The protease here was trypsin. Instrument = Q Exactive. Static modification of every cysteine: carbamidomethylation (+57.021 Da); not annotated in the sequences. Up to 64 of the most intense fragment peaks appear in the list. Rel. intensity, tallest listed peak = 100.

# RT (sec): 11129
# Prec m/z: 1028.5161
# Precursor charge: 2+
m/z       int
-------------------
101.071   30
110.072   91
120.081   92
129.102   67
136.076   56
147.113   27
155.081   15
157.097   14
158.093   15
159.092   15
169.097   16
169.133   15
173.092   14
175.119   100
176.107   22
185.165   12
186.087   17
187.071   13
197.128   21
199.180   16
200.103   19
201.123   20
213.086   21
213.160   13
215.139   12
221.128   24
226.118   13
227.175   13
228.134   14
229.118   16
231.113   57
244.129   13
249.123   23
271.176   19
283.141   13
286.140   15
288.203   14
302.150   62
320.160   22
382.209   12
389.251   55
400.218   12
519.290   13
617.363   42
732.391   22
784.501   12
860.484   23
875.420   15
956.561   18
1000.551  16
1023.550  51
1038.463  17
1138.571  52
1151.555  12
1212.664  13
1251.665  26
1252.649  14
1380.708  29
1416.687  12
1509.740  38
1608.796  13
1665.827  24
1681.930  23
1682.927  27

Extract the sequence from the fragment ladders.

The precursor at m/z 1028.5161, charge 2+, has a neutral mass of 2055.018 Da.

In the y series, reading runs from the C-terminus and begins at water plus a proton (19.018):
y1 175.119: +156.101 = R
y2 288.203: +113.084 = L/I
y3 389.251: +101.048 = T
y5 617.363: +228.112 = possibly D + L/I, or E + V, or M + P (order not shown)
y6 732.391: +115.028 = D
y7 860.484: +128.093 = K
y8 1023.550: +163.066 = Y
y9 1138.571: +115.021 = D
y10 1251.665: +113.094 = L/I
y11 1380.708: +129.043 = E
y12 1509.740: +129.032 = E
y13 1608.796: +99.056 = V
y14 1665.827: +57.031 = G
How far from the last y ion to MH+? 390.20 = a gap, not read here

Beginning at a proton (1.007), read the b ions from the N-terminus:
b2 249.123: +248.116 = possibly F + T (order not shown)
b3 320.160: +71.037 = A

Joining the ladders at b 320.160 and y 1665.827: 71.05 = A

These steps get as far as [248.116 Da]AAGVEELDYKD[228.112 Da]TLR, leaving the gaps open. I and L are not distinguished.

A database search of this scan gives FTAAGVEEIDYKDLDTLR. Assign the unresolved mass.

248.116 Da is FT, whose residues add up to 248.116.
228.112 Da is LD, whose residues add up to 228.111.
Peptide mass: 2055.016 Da (calculated).

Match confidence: 99%
Peak identities:
175.119 → y1
288.203 → y2
389.251 → y3
617.363 → y5
732.391 → y6
860.484 → y7
1023.550 → y8
1138.571 → y9
1251.665 → y10
1380.708 → y11
1509.740 → y12
1608.796 → y13
1665.827 → y14
249.123 → b2
320.160 → b3
158.093 → y1-NH3
271.176 → y2-NH3
231.113 → b2-H2O
302.150 → b3-H2O
221.128 → a2
129.102 → int. GV-CO
155.081 → int. TA-H2O
157.097 → int. GV
173.092 → int. TA
197.128 → int. TL-H2O
200.103 → int. AAG
201.123 → int. VE-CO
215.139 → int. TL
228.134 → int. AGV
229.118 → int. VE
244.129 → int. KD
286.140 → int. GVE
120.081 → immonium F
136.076 → immonium Y